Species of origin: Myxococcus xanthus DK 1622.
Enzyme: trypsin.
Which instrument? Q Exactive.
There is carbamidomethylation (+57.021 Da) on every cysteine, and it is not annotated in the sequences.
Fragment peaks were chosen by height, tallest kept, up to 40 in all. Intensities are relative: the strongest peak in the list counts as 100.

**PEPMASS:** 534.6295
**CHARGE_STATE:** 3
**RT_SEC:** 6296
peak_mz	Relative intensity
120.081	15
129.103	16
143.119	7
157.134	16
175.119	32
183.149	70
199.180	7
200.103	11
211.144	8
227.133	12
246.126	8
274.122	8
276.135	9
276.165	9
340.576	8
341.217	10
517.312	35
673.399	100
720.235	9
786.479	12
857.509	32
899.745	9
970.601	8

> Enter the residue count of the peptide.
15 residues in total.

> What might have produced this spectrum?
CLASALEALGVQLTR
Assignment confidence: almost certain
Lower-ranked matches: none in contention

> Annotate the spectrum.
- y1, 175.119
- y2, 276.165
- y4, 517.312
- y6, 673.399
- y7, 786.479
- y8, 857.509
- b2, 274.122
- a2, 246.126
- int. VQL, 341.217

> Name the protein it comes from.
Glycosyl transferase, group 1 (MXAN_5332, Q1D1J1), residues 24 to 38.

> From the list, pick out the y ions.
y1, y2, y4, y6, y7 and y8.